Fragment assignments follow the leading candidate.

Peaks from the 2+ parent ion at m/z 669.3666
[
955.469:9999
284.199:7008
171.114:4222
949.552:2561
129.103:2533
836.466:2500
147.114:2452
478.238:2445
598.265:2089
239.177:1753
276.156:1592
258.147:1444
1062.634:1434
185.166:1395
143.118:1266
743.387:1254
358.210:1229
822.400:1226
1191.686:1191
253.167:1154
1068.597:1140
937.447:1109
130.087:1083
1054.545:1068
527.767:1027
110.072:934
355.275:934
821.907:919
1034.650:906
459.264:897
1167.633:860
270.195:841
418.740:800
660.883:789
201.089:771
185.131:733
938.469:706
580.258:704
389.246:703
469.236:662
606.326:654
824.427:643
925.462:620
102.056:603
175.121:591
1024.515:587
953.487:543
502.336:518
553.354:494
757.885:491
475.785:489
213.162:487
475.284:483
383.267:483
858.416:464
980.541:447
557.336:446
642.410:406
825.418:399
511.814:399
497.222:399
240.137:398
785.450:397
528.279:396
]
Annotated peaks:
m/z 955.47: y8
m/z 284.20: b3
m/z 171.11: b2
m/z 129.10: y1-H2O
m/z 147.11: y1
m/z 478.24: y8++
m/z 598.27: int(PDHFT)
m/z 185.17: int(LV-CO)
m/z 143.12: a2
m/z 743.39: y6
m/z 358.21: y3
m/z 130.09: y1-NH3
m/z 1054.55: y9
m/z 527.77: y9++
m/z 110.07: imm. H
m/z 355.28: a4
m/z 1167.63: y10
m/z 185.13: int(AL)
m/z 469.24: y8-H2O++
m/z 606.33: y5
m/z 213.16: int(LV)
m/z 383.27: b4
m/z 858.42: y7
Candidates, best first:
1) VALVPDHFTPNK, secure, 99%
Modifications: none
Backbone bonds with an ion: 8 of 11
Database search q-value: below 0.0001
Neutral mass: 1336.719 Da
Another precursor seems to contribute: IRPVSPGELIEK, 2+, precursor 669.40. Ions: b2 270.20, y2 276.16, y7 785.45, b8 836.47, b9 949.55, b10 1062.63, y10 1068.60, b11 1191.69

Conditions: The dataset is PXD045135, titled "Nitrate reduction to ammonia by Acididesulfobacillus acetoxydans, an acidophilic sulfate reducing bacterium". Derived from Acididesulfobacillus acetoxydans. Sample conditions: strain: DSM 29876; material: cells; medium: anoxic basal medium with glycerol and yeast extract; time: mid-exponential phase; treatment: nitrate as electron acceptor (20 mM nitrate). The proteins underwent trypsin digestion. Tandem mass spectra were obtained on Orbitrap Exploris 480 by means of HCD fragmentation.